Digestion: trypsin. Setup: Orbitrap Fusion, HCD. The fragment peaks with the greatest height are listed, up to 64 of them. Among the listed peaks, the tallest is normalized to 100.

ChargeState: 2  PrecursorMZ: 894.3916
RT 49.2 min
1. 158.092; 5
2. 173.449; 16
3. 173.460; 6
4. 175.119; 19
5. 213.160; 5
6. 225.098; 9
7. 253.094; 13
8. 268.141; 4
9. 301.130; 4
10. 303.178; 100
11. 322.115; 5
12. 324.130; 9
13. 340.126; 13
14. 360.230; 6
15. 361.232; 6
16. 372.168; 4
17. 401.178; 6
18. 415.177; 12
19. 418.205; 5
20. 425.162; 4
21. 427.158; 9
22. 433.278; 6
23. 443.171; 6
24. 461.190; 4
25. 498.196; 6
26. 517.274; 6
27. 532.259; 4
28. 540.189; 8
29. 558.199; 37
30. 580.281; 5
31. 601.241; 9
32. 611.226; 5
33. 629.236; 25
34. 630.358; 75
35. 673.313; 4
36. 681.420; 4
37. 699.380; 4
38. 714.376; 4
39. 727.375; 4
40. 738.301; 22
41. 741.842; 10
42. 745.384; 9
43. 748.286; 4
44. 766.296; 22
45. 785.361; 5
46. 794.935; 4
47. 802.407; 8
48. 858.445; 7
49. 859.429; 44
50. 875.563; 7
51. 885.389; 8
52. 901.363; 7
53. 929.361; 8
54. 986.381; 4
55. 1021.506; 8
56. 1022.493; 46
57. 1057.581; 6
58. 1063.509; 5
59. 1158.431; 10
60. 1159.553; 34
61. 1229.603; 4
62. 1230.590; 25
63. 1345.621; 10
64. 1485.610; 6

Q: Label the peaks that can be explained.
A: 175.119 = y1; 303.178 = y3; 418.205 = y4; 517.274 = y5; 630.358 = y6; 745.384 = y7; 802.407 = y8; 859.429 = y9; 1022.493 = y10; 1159.553 = y11; 580.281 = y11^2; 1230.590 = y12; 1345.621 = y13; 673.313 = y13^2; 741.842 = y14^2; 785.361 = y15^2; 443.171 = b4; 558.199 = b5; 629.236 = b6; 766.296 = b7; 929.361 = b8; 986.381 = b9; 1158.431 = b11; 1485.610 = b14; 158.092 = y1-NH3; 401.178 = y4-NH3; 727.375 = y7-H2O; 425.162 = b4-H2O; 540.189 = b5-H2O; 611.226 = b6-H2O; 748.286 = b7-H2O; 415.177 = a4; 601.241 = a6; 738.301 = a7; 901.363 = a8; 885.389 = precursor-H2O^2; 213.160 = int(LV); 225.098 = int(SH); 253.094 = int(HD); 301.130 = int(HY); 322.115 = int(SHD-H2O); 324.130 = int(HDA); 340.126 = int(SHD); 372.168 = int(AHY); 427.158 = int(SSHD); 461.190 = int(HDAH)

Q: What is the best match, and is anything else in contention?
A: MSSHDAHYGGN(+0.98)LVDGAR
Conf.: confident

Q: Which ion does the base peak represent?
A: The signal at m/z 303.178 is annotated y3: the last 3 residues (GAR), charge 1+.

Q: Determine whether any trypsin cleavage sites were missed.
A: There are none.

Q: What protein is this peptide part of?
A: 3-aminobutyryl-CoA ammonia lyase (kal, Q8RHX1), residues 9 to 25.

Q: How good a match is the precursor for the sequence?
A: Taking 894.3919 as the calculated m/z, the error equals -0.4 ppm.